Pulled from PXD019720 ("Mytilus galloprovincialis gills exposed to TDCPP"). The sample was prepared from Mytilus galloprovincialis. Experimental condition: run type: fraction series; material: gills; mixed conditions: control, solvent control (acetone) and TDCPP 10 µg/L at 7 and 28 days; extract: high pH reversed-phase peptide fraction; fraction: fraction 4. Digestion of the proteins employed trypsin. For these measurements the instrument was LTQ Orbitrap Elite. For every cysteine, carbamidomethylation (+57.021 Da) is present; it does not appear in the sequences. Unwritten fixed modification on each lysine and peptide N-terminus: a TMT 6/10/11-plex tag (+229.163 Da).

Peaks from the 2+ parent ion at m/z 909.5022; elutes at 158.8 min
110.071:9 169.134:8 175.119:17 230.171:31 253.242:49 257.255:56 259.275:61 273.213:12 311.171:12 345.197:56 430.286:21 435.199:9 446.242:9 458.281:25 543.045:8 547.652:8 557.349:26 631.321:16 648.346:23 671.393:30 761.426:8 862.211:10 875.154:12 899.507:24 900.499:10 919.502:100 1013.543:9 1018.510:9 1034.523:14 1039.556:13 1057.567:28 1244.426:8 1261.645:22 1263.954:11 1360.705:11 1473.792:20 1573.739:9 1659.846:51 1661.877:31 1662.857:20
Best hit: DLVNLDGTIPVNYR (prob. 99%)
Molecular formula: C78[13C]4H133N20[15N]O25
Calculated mass: 1816.9886 Da
Precursor mass error: +0.7 ppm
Backbone bonds with an ion: 9 of 13
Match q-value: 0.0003
Interpreted peaks:
m/z 175.12: y1
m/z 648.35: y5
m/z 761.43: y6
m/z 919.50: y8
m/z 1034.52: y9
m/z 1261.65: y11
m/z 631.32: y11(2+)
m/z 1360.71: y12
m/z 1473.79: y13
m/z 345.20: b1
m/z 458.28: b2
m/z 557.35: b3
m/z 671.39: b4
m/z 899.51: b6
m/z 1057.57: b8
m/z 435.20: y3-NH3
m/z 1039.56: b8-H2O
m/z 430.29: a2
m/z 900.50: parent-H2O(2+)
m/z 311.17: int PVN
m/z 230.17: whole tag